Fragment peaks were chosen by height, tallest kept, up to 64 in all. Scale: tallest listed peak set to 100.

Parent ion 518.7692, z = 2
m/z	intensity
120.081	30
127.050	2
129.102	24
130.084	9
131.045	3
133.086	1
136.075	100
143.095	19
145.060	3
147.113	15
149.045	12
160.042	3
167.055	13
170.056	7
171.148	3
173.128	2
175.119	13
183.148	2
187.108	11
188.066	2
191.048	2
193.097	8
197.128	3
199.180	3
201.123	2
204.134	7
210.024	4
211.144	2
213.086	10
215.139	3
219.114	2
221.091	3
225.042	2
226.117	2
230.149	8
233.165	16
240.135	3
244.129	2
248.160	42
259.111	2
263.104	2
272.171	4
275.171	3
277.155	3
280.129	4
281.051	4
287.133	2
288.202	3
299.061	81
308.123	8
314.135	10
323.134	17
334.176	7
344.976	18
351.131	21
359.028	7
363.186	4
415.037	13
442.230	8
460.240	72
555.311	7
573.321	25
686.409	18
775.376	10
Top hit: (carb)-SGYLLPDTK
P(correct): 90%
Alternative assignments: nothing close
PTMs: carbamylation on the N-terminus
Elemental formula: C46H73N11O16
Calculated mass: 1035.5237 Da
Mass error: +0.2 ppm
Intensity explained: 57%
Bond coverage: 8 of 8
Taxon: Homo sapiens
Precursor neutral mass: 1035.524 Da
Stretches of unproven order: none
Ion assignments: y1 at 147.113; y2 at 248.160; y3 at 363.186; y4 at 460.240; y5 at 573.321; y6 at 686.409; b1 at 131.045; b2 at 188.066; b3 at 351.131; y1-H2O at 129.102; y1-NH3 at 130.084; y2-H2O at 230.149; y4-H2O at 442.230; y5-H2O at 555.311; b2-H2O at 170.056; a3 at 323.134; int LP-CO at 183.148; int GY-CO at 193.097; int LP at 211.144; int PD at 213.086; int GY at 221.091; int YL at 277.155; int PDT at 314.135; int GYL at 334.176; imm(Y) at 136.075

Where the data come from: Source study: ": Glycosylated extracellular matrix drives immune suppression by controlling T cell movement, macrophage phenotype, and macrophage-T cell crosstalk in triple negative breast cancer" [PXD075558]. Sample organism: Homo sapiens. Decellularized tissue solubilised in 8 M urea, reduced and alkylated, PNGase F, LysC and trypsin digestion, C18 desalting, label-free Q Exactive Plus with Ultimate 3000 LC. Proteins were subjected to digestion with trypsin.